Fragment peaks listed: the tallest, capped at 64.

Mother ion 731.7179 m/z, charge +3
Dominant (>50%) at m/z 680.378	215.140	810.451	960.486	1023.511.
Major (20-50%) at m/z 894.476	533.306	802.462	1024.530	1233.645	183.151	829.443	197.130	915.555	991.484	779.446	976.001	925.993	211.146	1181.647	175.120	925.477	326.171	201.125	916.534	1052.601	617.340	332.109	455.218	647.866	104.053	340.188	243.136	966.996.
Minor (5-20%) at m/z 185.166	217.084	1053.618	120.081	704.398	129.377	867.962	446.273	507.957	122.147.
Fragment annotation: 104.053 = M immonium, 175.120 = y1, 215.140 = a2, 217.084 = int TD, 243.136 = b2, 326.171 = b3-H2O, 332.109 = int TDD, 647.866 = y11^2, 704.398 = y12^2, 802.462 = y7, 810.451 = y14^2, 867.962 = y15^2, 915.555 = y8, 925.477 = y16^2, 960.486 = b17^2, 966.996 = y17-H2O^2, 976.001 = y17^2, 1052.601 = y9, 1181.647 = y10
Top hit: ELTDDPDILEHIANVLMVR
Confidence: almost certain
Mods: none
Molecular formula: C95H157N25O32S
Calculated mass: 2192.1147 Da
Precursor mass error: +7.8 ppm
Bond coverage: 12 of 18
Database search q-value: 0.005
Measured neutral mass: 2192.132 Da
Further peaks fit a co-eluting peptide: DIDKPFLMPIEDVFSITGR [z=3] - 446.273 = y4, 533.306 = y5, 680.378 = y6, 779.446 = y7, 829.443 = b7, 1023.511 = y9, 1233.645 = y11

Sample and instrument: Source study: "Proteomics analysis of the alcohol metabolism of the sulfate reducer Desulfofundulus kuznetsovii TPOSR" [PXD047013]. Species of origin: Desulfofundulus sp. TPOSR. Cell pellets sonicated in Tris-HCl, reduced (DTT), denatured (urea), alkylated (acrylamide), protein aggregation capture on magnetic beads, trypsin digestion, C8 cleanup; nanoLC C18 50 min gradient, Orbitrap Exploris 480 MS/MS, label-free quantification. The sample: strain: TPOSR (DSM 110707); genome: GCF_011393055.1; material: cells; treatment: lactate (20 mM) as electron donor; time: mid-exponential phase. The proteins were cleaved with trypsin. Note that the data were acquired on Orbitrap Exploris 480 with HCD fragmentation.